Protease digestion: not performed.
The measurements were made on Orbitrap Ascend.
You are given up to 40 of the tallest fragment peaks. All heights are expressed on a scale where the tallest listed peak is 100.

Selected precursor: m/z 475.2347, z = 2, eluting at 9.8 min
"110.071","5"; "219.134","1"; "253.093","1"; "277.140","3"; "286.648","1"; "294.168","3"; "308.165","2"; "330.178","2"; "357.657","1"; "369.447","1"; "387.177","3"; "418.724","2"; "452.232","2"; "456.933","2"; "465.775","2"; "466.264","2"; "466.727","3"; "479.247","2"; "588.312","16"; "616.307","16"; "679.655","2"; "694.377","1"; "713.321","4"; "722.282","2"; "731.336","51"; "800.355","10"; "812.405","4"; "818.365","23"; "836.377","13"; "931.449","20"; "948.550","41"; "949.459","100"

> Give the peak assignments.
949.459 precursor+; 731.336 b6+; 818.365 b7+; 588.312 a5+; 616.307 b5+; 800.355 b7-H2O+; 110.071 immonium H; 713.321 b6-H2O+; 812.405 y7+; 294.168 b2+; 277.140 b2-NH3+; 479.247 b4+; 219.134 y2+; 357.657 b6-NH3++

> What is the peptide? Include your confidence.
HRQGHDSL
Probability: 0.99
Other contenders: none found

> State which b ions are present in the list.
b2, b4, b5, b6 and b7.